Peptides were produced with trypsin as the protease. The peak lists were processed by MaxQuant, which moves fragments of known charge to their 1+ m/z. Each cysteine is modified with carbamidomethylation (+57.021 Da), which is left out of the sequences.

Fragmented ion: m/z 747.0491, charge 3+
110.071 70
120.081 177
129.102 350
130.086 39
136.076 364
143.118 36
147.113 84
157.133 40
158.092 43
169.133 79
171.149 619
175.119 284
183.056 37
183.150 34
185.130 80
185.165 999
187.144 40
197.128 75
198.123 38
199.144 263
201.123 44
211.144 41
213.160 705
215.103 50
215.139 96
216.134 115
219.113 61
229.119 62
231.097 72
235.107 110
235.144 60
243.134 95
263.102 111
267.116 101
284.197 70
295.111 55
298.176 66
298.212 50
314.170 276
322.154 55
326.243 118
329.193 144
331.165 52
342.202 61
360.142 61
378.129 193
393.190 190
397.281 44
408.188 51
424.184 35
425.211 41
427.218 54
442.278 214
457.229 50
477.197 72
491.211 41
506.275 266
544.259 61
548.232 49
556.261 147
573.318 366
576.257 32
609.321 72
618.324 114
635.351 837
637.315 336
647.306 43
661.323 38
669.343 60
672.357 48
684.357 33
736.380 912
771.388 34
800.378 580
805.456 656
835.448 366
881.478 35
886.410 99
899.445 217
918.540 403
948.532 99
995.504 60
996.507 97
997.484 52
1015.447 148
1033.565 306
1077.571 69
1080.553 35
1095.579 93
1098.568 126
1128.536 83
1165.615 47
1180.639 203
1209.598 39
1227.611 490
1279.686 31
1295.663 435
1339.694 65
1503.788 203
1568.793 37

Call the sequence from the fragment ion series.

The neutral mass is 2238.125 Da for the 3+ precursor at m/z 747.0491.

y ladder, starting at 19.018 for water plus a proton, read from the C-terminus:
y1 175.119: +156.101 = R
y2 322.154: +147.035 = M(+15.99)
y3 393.190: +71.036 = A
y4 506.275: +113.085 = L/I
y5 637.315: +131.040 = M
y6 800.378: +163.063 = Y
y7 899.445: +99.067 = V
What is left from the last y ion to MH+: 1339.69 = a gap (residues unknown)

b series, read from the N-terminus, beginning at a proton (1.007):
b2 213.160: +212.153 = tentatively L/I + V, order unknown
b3 342.202: +129.042 = E
b4 457.229: +115.027 = D
b5 544.259: +87.030 = S
b6 672.357: +128.098 = K
b ion 1098.568: +426.211 = a gap (residues unknown)
b ion 1227.611: +129.043 = E

The complement of y 899.445 lies 113.08 from b 1227.611: L/I

Sequence with mass gaps: {212.153}EDSK{426.211}ELVYMLAM[Oxidation]R. Leu and Ile weigh the same, so both are written L.

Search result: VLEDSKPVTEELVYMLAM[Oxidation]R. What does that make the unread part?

VL weighs 212.152, for the gap of 212.153.
PVTE weighs 426.211, for the gap of 426.211.
Peptide mass: 2238.128 Da (calculated).

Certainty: 99%
Peaks accounted for: {"175.119": "y1", "322.154": "y2", "393.190": "y3", "506.275": "y4", "637.315": "y5", "800.378": "y6", "899.445": "y7", "213.160": "b2", "342.202": "b3", "457.229": "b4", "544.259": "b5", "672.357": "b6", "1098.568": "b10", "1227.611": "b11", "158.092": "y1-NH3", "329.193": "y3-CH4SO", "442.278": "y4-CH4SO", "573.318": "y5-CH4SO", "736.380": "y6-CH4SO", "835.448": "y7-CH4SO", "948.532": "y8-CH4SO", "995.504": "y8-NH3", "1077.571": "y9-CH4SO", "1503.788": "y13-CH4SO", "1080.553": "b10-H2O", "1209.598": "b11-H2O", "185.165": "a2", "298.176": "internal PVT", "360.142": "internal TEE", "427.218": "internal PVTE", "556.261": "internal PVTEE", "669.343": "internal PVTEEL", "136.076": "Y immonium"}